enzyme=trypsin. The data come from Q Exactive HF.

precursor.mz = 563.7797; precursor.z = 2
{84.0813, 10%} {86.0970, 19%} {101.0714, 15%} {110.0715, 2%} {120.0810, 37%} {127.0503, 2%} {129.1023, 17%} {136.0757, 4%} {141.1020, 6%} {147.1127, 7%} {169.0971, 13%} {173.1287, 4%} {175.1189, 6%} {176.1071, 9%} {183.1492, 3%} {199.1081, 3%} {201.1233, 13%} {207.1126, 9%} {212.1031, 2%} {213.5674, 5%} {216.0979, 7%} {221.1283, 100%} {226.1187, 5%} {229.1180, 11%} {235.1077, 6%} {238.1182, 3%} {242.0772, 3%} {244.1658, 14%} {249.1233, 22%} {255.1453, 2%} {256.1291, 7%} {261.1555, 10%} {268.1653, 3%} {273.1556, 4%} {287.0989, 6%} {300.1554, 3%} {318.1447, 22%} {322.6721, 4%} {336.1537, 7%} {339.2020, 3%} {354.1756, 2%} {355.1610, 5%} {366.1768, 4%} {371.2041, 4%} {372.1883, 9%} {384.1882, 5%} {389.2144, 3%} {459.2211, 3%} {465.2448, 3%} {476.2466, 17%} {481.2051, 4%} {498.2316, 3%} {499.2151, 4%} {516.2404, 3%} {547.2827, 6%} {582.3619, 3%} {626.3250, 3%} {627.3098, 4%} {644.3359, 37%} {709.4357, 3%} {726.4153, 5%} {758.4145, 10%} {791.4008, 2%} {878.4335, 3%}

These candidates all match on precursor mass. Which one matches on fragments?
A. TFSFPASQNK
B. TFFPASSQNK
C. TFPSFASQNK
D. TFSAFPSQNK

Final answer: A, TFSFPASQNK. Count the b and y ions that match: 11 for A, 6 for B, 7 for C and 8 for D.

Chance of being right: 99%
Identified fragments: imm(K-NH3) 84.0813, imm(Q) 101.0714, imm(F) 120.0810, y1-H2O 129.1023, internal PA-CO 141.1020, y1 147.1127, internal PA 169.0971, internal FS-CO 207.1126, internal SQ 216.0979, a2 221.1283, internal FS 235.1077, internal PAS-H2O 238.1182, b2 249.1233, internal PAS 256.1291, y2 261.1555, b3-H2O 318.1447, y6^2 322.6721, b3 336.1537, y3-H2O 371.2041, y3-NH3 372.1883, internal PASQ 384.1882, y3 389.2144, y4-NH3 459.2211, y4 476.2466, internal PASQN 498.2316, y5 547.2827, y6-H2O 626.3250, y6-NH3 627.3098, y6 644.3359, y7 791.4008, y8 878.4335